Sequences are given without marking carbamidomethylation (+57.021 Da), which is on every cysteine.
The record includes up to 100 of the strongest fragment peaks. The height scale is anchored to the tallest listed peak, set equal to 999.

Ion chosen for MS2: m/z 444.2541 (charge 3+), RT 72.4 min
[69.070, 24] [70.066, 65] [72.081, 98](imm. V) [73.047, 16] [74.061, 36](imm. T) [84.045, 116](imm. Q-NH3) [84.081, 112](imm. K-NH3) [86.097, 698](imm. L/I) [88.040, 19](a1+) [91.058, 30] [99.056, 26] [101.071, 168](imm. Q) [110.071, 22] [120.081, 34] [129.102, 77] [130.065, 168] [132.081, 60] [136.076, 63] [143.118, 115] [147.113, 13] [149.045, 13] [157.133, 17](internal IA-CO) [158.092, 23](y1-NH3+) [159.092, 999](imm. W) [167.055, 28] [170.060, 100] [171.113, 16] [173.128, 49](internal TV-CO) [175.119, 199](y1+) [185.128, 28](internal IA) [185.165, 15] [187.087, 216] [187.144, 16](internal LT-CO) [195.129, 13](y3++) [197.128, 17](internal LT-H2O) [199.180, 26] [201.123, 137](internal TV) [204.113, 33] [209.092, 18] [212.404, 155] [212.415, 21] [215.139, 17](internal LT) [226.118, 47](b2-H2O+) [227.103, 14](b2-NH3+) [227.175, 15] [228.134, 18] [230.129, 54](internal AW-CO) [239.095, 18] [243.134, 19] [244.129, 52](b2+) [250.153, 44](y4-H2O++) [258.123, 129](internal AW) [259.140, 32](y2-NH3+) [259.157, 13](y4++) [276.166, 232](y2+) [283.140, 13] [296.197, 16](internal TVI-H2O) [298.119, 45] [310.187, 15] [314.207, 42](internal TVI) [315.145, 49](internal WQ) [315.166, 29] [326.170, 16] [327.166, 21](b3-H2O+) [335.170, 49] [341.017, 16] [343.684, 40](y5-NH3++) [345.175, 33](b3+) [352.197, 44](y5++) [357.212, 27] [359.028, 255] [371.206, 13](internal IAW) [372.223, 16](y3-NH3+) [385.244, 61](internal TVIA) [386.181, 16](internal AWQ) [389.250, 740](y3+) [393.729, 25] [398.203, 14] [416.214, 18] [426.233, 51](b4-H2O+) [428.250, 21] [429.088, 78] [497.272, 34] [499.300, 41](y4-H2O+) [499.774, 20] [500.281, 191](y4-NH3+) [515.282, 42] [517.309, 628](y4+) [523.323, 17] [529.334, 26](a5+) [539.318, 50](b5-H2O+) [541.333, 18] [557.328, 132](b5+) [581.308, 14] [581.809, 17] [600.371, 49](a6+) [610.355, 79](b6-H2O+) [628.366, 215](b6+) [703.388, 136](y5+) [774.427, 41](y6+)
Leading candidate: DKTVIAWQLTR [confident]
Mods: none
Elemental formula: C60H99N17O17
Mass error: -0.0 ppm
Explained intensity: 73%
Cleavages seen: 8 of 10
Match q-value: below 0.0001
From protein: Guanine nucleotide-binding protein subunit beta-like protein (CNAG_05465, J9W3X8)
Order not shown by the fragments: D1-K2, V4-I5

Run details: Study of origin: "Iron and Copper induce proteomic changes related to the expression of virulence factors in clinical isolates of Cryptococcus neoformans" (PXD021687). Sample organism: Cryptococcus neoformans VNI. Recorded for this sample: strain: clinical isolate 2807 (VNI); material: cytoplasmic protein extract of yeast cells; medium: minimal medium. Enzyme: trypsin. Analysis was carried out on Q Exactive HF.